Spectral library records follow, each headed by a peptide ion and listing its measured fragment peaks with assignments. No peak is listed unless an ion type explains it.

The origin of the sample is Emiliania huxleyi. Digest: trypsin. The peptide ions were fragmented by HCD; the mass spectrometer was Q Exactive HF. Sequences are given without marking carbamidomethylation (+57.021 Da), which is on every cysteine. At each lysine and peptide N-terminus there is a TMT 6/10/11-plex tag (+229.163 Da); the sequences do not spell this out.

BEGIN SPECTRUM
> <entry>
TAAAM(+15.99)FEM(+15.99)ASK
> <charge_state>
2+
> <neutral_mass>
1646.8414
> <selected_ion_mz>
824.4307
peak 120.081 I=6 <imm. F>
peak 230.170 I=100 <intact tag>
peak 303.223 I=17 <a1>
peak 331.218 I=31 <b1>
peak 374.260 I=11 <a2>
peak 376.276 I=32 <y1>
peak 384.245 I=6 <b2-H2O>
peak 402.255 I=43 <b2>
peak 445.297 I=9 <a3>
peak 463.308 I=16 <y2>
peak 473.292 I=45 <b3>
peak 516.336 I=4 <y3-H2O>
peak 534.345 I=15 <y3>
peak 544.330 I=35 <b4>
peak 617.382 I=22 <y4-CH4SO>
peak 627.366 I=19 <b5-CH4SO>
peak 774.436 I=5 <b6-CH4SO>
peak 792.430 I=5 <precursor-CH4SO++>
peak 893.492 I=8 <y6-CH4SO>
peak 903.478 I=10 <b7-CH4SO>
END SPECTRUM
Certainty: 99%

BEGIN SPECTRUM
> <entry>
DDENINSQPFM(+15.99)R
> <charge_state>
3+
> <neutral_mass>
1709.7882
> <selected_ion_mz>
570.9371
peak 101.071 I=6 <imm. Q>
peak 112.087 I=6 <imm. R-NH3>
peak 120.081 I=16 <imm. F>
peak 158.093 I=17 <y1-NH3>
peak 175.119 I=55 <y1>
peak 230.170 I=100 <intact tag>
peak 251.642 I=6 <y4-CH4SO++>
peak 258.156 I=8 <y2-CH4SO>
peak 283.642 I=6 <y4++>
peak 345.197 I=14 <b1>
peak 405.224 I=10 <y3-CH4SO>
peak 460.224 I=43 <b2>
peak 502.277 I=66 <y4-CH4SO>
peak 561.272 I=6 <a3>
peak 566.276 I=17 <y4>
peak 589.267 I=29 <b3>
peak 675.315 I=15 <a4>
peak 703.310 I=49 <b4>
peak 717.366 I=6 <y6-CH4SO>
peak 816.394 I=5 <b5>
peak 831.408 I=7 <y7-CH4SO>
END SPECTRUM
Certainty: 99%

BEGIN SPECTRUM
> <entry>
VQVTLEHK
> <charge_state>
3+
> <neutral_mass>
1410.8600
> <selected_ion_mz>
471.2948
peak 102.055 I=5 <imm. E>
peak 110.072 I=50 <imm. H>
peak 187.144 I=5 <internal-TL-CO>
peak 215.139 I=3 <internal-TL>
peak 230.170 I=100 <intact tag>
peak 249.098 I=9 <internal-EH-H2O>
peak 257.171 I=33 <y2++>
peak 267.109 I=3 <internal-EH>
peak 301.244 I=12 <a1>
peak 312.687 I=6 <y3-H2O++>
peak 329.239 I=33 <b1>
peak 376.276 I=74 <y1>
peak 429.302 I=5 <a2>
peak 457.297 I=68 <b2>
peak 513.335 I=26 <y2>
peak 528.371 I=9 <a3>
peak 556.366 I=28 <b3>
peak 624.367 I=7 <y3-H2O>
peak 629.417 I=3 <a4>
peak 639.403 I=17 <b4-H2O>
peak 642.377 I=6 <y3>
peak 657.414 I=22 <b4>
peak 770.498 I=3 <b5>
peak 899.540 I=3 <b6>
END SPECTRUM
Certainty: 99%

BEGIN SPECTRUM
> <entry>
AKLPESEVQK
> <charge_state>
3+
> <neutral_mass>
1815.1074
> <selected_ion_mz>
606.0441
peak 230.170 I=100 <intact tag>
peak 273.212 I=5 <a1>
peak 301.207 I=6 <b1>
peak 329.736 I=9 <b2++>
peak 376.276 I=20 <y1>
peak 386.278 I=7 <b3++>
peak 487.308 I=3 <y2-NH3>
peak 499.326 I=5 <b5++>
peak 504.333 I=5 <y2>
peak 603.403 I=4 <y3>
peak 658.465 I=2 <b2>
peak 819.478 I=2 <y5>
peak 1045.573 I=4 <y7>
END SPECTRUM
Certainty: 99%

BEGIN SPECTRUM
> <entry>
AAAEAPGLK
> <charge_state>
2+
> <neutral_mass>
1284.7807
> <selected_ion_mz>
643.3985
peak 155.082 I=3 <internal-PG>
peak 201.087 I=1 <internal-AE>
peak 230.170 I=100 <intact tag>
peak 273.212 I=20 <a1>
peak 301.207 I=30 <b1>
peak 344.249 I=11 <a2>
peak 372.245 I=32 <b2>
peak 376.276 I=35 <y1>
peak 415.287 I=7 <a3>
peak 443.282 I=25 <b3>
peak 489.360 I=6 <y2>
peak 544.330 I=10 <a4>
peak 546.382 I=7 <y3>
peak 572.324 I=50 <b4>
peak 714.470 I=10 <y5>
peak 797.436 I=3 <b7>
peak 843.514 I=3 <y6>
peak 910.514 I=2 <b8>
peak 914.551 I=3 <y7>
peak 985.587 I=4 <y8>
END SPECTRUM
Certainty: 99%